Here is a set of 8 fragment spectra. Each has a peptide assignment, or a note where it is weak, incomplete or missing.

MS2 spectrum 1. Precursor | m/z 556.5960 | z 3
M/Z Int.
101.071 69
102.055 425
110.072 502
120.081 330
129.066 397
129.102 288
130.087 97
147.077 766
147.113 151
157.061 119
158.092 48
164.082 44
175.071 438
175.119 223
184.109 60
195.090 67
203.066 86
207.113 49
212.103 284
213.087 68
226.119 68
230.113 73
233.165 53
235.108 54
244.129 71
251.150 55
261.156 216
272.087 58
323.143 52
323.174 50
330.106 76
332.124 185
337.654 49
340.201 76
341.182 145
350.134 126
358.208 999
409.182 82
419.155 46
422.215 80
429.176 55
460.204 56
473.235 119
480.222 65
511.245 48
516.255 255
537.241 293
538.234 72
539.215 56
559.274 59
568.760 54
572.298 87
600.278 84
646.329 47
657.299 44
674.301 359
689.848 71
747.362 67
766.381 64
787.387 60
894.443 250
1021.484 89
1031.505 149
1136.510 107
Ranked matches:
1) SSN(+0.98)SFIHGAGHVDPNK (0.99)
Modifications: deamidation on N3 | Chemical formula: C71H106N22O25 | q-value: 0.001 | Measured neutral mass: 1666.766 Da
Assigned peaks: y(3) = 358.208 | a(2) = 147.077 | imm H = 110.072 | b(2) = 175.071 | int GA = 129.066 | imm F = 120.081 | y(1)-H2O = 129.102 | int PN = 212.103 | y(10)++ = 516.255 | y(9) = 894.443 | y(2) = 261.156 | int N(+0.98)SF-H2O = 332.124 | y(1) = 147.113 | y(10) = 1031.505 | y(3)-NH3 = 341.182 | int N(+0.98)SF = 350.134 | b(2)-H2O = 157.061 | y(4) = 473.235 | y(1)-NH3 = 130.087 | y(5) = 572.298 | int SN(+0.98) = 203.066 | int GHVD = 409.182 | y(2)-NH3 = 244.129 | y(13)++ = 689.848 | int GA-CO = 101.071 | int DP = 213.087 | y(14)++ = 747.362 | y(7) = 766.381 | int PN-CO = 184.109 | b(3)-H2O = 272.087 | int IH = 251.150 | int SF = 235.108 | int HGAG = 323.143 | int SF-CO = 207.113 | y(12)++ = 646.329

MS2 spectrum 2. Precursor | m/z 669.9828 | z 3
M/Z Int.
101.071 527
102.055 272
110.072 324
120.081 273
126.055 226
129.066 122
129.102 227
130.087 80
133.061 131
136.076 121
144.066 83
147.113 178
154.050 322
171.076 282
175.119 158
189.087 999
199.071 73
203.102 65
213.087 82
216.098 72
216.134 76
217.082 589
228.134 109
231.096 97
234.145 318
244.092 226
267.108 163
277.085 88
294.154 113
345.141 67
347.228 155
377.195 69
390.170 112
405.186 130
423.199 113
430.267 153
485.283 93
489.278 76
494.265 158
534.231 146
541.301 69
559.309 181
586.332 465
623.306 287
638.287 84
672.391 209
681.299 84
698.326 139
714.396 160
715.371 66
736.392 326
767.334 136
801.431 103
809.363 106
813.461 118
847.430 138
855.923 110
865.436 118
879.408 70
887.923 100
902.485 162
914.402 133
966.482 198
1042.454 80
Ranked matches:
1) SEQGVHEFQTEIEM(+15.99)LSK (0.99)
Modifications: oxidation on M14 | Chemical formula: C85H134N22O32S | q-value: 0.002 | Measured neutral mass: 2006.927 Da
Assigned peaks: a(2) = 189.087 | b(2) = 217.082 | imm Q = 101.071 | y(6) = 736.392 | imm H = 110.072 | y(2) = 234.145 | y(5) = 623.306 | imm F = 120.081 | imm E = 102.055 | y(1)-H2O = 129.102 | y(6)-CH4SO = 672.391 | y(8) = 966.482 | y(5)-CH4SO = 559.309 | y(1) = 147.113 | int HE = 267.108 | y(8)-CH4SO = 902.485 | y(4) = 494.265 | y(3) = 347.228 | y(4)-CH4SO = 430.267 | y(7)-H2O = 847.430 | b(7) = 767.334 | b(8) = 914.402 | y(7) = 865.436 | int GVH = 294.154 | int GVHE = 423.199 | int IEM(+15.99) = 390.170 | y(7)-CH4SO = 801.431 | y(15)-NH3++ = 887.923 | int TE = 231.096 | int EM(+15.99) = 277.085 | b(6) = 638.287 | int TE-H2O = 213.087 | y(1)-NH3 = 130.087 | b(9) = 1042.454 | y(2)-H2O = 216.134 | b(2)-H2O = 199.071 | b(3) = 345.141 | int TE-CO = 203.102

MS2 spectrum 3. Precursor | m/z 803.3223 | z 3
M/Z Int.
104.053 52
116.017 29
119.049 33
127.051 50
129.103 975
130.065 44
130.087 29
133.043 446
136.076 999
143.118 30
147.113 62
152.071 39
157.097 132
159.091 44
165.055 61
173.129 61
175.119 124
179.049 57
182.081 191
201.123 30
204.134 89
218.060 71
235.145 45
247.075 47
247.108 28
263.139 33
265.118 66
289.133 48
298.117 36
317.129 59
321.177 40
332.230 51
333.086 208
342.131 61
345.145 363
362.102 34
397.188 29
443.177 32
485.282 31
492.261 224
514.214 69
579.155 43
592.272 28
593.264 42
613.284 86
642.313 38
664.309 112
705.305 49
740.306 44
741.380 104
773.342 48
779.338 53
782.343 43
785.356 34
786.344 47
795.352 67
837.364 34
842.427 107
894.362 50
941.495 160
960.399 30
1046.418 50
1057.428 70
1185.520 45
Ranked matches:
1) GVC(+57.02)GDMDMDEIKYDDGN(+0.98)C(+57.02)KGK (0.98)
Modifications: carbamidomethylation on C3, deamidation on N17 and carbamidomethylation on C18 | Chemical formula: C95H150N26O39S4 | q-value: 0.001 | Measured neutral mass: 2406.945 Da
Assigned peaks: imm Y = 136.076 | a(2) = 129.103 | imm C(cam) = 133.043 | y(4) = 492.261 | int C(+57.02)GD = 333.086 | b(2) = 157.097 | y(6) = 664.309 | y(2) = 204.134 | int C(+57.02)G = 218.060 | y(9) = 1057.428 | y(1) = 147.113 | b(3) = 317.129 | y(7) = 779.338 | imm M = 104.053 | y(3) = 332.230 | y(8) = 894.362 | y(18)++ = 1046.418 | a(3) = 289.133 | int DM = 247.075 | y(10) = 1185.520 | y(10)++ = 593.264 | int DMD = 362.102 | y(14)++ = 837.364 | y(16)++ = 960.399 | y(1)-NH3 = 130.087

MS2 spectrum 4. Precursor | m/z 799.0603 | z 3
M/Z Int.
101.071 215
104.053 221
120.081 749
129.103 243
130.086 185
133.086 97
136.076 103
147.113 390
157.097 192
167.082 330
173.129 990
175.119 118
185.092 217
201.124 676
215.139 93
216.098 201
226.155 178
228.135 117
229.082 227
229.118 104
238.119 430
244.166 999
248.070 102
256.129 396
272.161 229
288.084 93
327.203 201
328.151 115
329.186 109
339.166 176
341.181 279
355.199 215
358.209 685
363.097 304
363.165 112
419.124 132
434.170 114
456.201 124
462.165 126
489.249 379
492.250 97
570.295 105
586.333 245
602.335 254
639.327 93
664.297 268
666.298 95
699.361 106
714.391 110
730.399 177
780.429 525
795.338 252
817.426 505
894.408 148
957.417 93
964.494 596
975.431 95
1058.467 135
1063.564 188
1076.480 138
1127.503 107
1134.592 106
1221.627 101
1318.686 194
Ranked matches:
1) SLASEDSDGLTPSAVFSQIMNPK picked at isotope +1 (0.99)
Modifications: none | Chemical formula: C102H164N26O38S | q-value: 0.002 | Measured neutral mass: 2394.159 Da (M+1 peak)
Assigned peaks: y(2) = 244.166 | a(2) = 173.129 | imm F = 120.081 | y(3) = 358.209 | b(2) = 201.124 | y(8) = 964.494 | y(7) = 817.426 | int PSA-H2O = 238.119 | int PSA = 256.129 | y(1) = 147.113 | y(4) = 489.249 | int PS-H2O = 167.082 | b(4)-H2O = 341.181 | y(5) = 602.335 | y(1)-H2O = 129.103 | b(3) = 272.161 | imm M = 104.053 | int PS = 185.092 | imm Q = 101.071 | int PSAV = 355.199 | int SQ = 216.098 | y(12) = 1318.686 | int PS-CO = 157.097 | y(9) = 1063.564 | y(1)-NH3 = 130.086 | y(2)-H2O = 226.155 | y(6) = 730.399 | b(11) = 1076.480 | b(11)-H2O = 1058.467 | int FSQ = 363.165 | y(10) = 1134.592 | y(11) = 1221.627 | b(10) = 975.431 | int LT = 215.139 | b(10)-H2O = 957.417

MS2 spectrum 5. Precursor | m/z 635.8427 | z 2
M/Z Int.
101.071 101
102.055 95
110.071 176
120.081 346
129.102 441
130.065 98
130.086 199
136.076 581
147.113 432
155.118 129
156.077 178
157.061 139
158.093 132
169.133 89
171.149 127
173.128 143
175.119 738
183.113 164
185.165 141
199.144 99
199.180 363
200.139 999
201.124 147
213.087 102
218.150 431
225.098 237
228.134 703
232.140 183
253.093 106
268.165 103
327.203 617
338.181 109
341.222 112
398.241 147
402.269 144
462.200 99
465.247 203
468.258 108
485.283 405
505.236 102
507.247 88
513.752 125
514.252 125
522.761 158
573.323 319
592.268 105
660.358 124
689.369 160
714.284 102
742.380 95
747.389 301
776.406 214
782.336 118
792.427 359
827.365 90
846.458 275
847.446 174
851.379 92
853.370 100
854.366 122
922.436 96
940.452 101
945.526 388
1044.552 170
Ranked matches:
1) LLN(+0.98)HGFADAIAK (0.99)
Modifications: deamidation on N3 | Chemical formula: C58H91N15O17 | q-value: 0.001 | Measured neutral mass: 1269.671 Da
Assigned peaks: y(2)-H2O = 200.139 | y(1)-H2O = 129.102 | y(1) = 147.113 | y(2) = 218.150 | a(2) = 199.180 | y(8) = 792.427 | imm F = 120.081 | y(9)++ = 465.247 | y(1)-NH3 = 130.086 | imm H = 110.071 | y(10)++ = 522.761 | y(2)-NH3 = 201.124 | y(4) = 402.269 | y(10)-NH3++ = 514.252 | y(10)-H2O++ = 513.752 | b(9) = 940.452 | b(9)-H2O = 922.436

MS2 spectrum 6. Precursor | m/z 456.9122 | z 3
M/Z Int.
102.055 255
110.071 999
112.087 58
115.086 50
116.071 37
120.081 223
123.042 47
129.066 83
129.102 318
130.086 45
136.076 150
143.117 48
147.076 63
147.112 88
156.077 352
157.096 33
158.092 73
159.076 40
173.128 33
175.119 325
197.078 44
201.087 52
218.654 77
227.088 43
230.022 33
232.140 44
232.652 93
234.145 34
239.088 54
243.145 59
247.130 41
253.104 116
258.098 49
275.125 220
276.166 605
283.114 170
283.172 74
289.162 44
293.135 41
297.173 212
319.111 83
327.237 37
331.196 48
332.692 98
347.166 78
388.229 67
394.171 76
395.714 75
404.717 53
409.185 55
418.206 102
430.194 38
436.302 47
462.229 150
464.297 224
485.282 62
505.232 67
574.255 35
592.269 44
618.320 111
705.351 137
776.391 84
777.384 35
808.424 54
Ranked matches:
1) K(+14.02)LAHEASGVADTR (0.75)
Measured neutral mass: 1367.715 Da
Assigned peaks: imm H = 110.071 | y(2) = 276.166 | y(1) = 175.119 | int GV-CO = 129.102 | imm E = 102.055 | b(4) = 464.297 | b(5)++ = 297.173 | y(4) = 462.229 | y(7) = 705.351 | y(6) = 618.320 | b(6)++ = 332.692 | b(4)++ = 232.652 | y(8) = 776.391 | b(8)-H2O++ = 395.714 | y(1)-NH3 = 158.092 | imm R-NH3 = 112.087 | int AHEA = 409.185 | b(8) = 808.424 | b(8)++ = 404.717 | int EA = 201.087 | a(4) = 436.302 | int AS = 159.076 | b(3) = 327.237 | int GV = 157.096

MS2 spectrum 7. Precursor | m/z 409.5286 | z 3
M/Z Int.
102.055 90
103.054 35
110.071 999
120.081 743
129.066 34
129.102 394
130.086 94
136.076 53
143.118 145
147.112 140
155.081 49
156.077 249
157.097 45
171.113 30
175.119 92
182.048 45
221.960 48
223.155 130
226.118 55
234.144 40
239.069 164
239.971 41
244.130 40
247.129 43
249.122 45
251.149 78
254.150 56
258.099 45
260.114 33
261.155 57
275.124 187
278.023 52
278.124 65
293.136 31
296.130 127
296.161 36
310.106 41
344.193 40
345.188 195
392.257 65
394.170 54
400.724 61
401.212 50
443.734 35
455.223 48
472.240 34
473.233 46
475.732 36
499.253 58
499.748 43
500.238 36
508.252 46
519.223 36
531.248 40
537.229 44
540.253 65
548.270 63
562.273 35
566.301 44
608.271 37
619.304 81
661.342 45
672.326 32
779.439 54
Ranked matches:
1) FEK(+14.02)EAAEM(+15.99)NK (0.70)
2) FEKE(+14.02)AAEM(+15.99)NK (0.20)
Positional isomers that this scan does not fully resolve.
Measured neutral mass: 1225.564 Da
Assigned peaks (best match): imm F = 120.081 | y(1)-H2O = 129.102 | y(1) = 147.112 | y(1)-NH3 = 130.086 | imm E = 102.055 | b(5) = 619.304 | y(9)++ = 540.253 | b(4) = 548.270 | y(2) = 261.155 | b(3)-H2O = 401.212 | y(9)-CH4SO++ = 508.252 | y(4)-CH4SO = 473.233 | a(2) = 249.122 | y(4) = 537.229 | y(2)-NH3 = 244.130 | b(4)-NH3 = 531.248 | y(3)-CH4SO = 344.193 | y(5) = 608.271 | y(8)++ = 475.732 | y(4)-H2O = 519.223 | y(8)-CH4SO++ = 443.734 | int EK(+14.02)EA = 472.240 | y(4)-H2O++ = 260.114 | b(6)-H2O = 672.326

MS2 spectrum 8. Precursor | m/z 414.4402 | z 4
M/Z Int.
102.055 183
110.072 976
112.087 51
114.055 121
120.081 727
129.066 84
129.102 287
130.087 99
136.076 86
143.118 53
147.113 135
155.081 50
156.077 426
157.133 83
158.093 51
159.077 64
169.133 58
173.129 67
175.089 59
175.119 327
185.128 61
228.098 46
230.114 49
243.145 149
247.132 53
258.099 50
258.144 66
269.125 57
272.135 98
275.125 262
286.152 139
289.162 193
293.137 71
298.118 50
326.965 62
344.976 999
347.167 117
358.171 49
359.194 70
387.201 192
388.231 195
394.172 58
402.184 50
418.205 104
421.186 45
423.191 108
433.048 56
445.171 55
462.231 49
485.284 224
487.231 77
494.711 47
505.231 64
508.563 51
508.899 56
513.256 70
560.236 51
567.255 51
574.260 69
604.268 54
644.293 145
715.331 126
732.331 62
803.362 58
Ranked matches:
1) (+42.01)-AEEHKHEESIM(+15.99)EK (0.30)
Measured neutral mass: 1653.732 Da
Assigned peaks: imm H = 110.072 | y(1)-H2O = 129.102 | imm E = 102.055 | y(1) = 147.113 | b(1) = 114.055 | y(3) = 423.191 | y(1)-NH3 = 130.087 | y(3)-CH4SO = 359.194 | y(2)-H2O = 258.144 | b(9)++ = 560.236

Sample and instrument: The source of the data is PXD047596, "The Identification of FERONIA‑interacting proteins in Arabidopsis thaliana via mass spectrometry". The material is from Arabidopsis thaliana. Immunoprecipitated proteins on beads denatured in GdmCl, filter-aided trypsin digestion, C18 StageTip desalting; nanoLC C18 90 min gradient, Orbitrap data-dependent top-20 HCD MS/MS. Enzymatic digestion was performed using trypsin. The instrument in this experiment was Q Exactive HF-X; ions were fragmented by HCD.